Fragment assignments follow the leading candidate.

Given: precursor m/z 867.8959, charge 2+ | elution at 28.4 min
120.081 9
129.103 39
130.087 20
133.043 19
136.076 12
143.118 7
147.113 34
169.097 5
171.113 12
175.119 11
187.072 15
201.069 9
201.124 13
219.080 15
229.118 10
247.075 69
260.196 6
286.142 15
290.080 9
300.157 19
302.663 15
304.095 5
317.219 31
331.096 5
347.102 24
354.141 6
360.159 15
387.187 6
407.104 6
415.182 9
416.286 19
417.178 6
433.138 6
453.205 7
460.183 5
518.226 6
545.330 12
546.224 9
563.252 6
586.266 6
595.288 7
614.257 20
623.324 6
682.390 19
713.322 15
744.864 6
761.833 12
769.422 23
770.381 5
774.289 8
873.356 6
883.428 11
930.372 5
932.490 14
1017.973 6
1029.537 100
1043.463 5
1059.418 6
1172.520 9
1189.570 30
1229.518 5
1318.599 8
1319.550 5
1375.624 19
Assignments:
y1 +K 147.113
y2 +L 260.196
y3 +G 317.219
y4 +V 416.286
y5 +E 545.330
y6 +H 682.390
y7 +S 769.422
y8 +Y 932.490
y9 +P 1029.537
y10 +C[Carbamidomethyl] 1189.570
y10^2 595.288
y11 +E 1318.599
y12 +G 1375.624
y13^2 +L 744.864
b2 +MD 247.075
b3 +L 360.159
b4 +G 417.178
b5 +E 546.224
y1-H2O 129.103
y1-NH3 130.087
a2 219.080
a5 518.226
int. LG-CO 143.118
int. LG 171.113
int. GE 187.072
int. DL-CO 201.124
int. DL 229.118
int. DLG 286.142
int. EC[Carbamidomethyl] 290.080
int. LGE 300.157
int. GEC[Carbamidomethyl] 347.102
int. SHE 354.141
int. DLGE 415.182
int. PYSHE 614.257
int. PYSHEV 713.322
imm. C(cam) 133.043
imm. Y 136.076
Peptide matches:
  MDLGEC[Carbamidomethyl]PYSHEVGLK (very strong)
Mods: carbamidomethylation on C6
Chemical formula: C74H115N19O25S2
Calculated monoisotopic mass: 1733.7753 Da
Explained intensity: 79%
Cleavages seen: 13 of 14
Organism: Echinococcus multilocularis
Measured neutral mass: 1733.777 Da
Order not fixed by the main ion series: M1-D2

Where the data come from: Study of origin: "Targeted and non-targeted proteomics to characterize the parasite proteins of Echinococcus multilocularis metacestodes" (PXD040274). Sample source (organism): Echinococcus multilocularis. Experimental condition: material: metacestode vesicle tissue; method: nanoLC C18, Q Exactive, data-dependent label-free. Protease for the digest: trypsin. Fragmentation = HCD.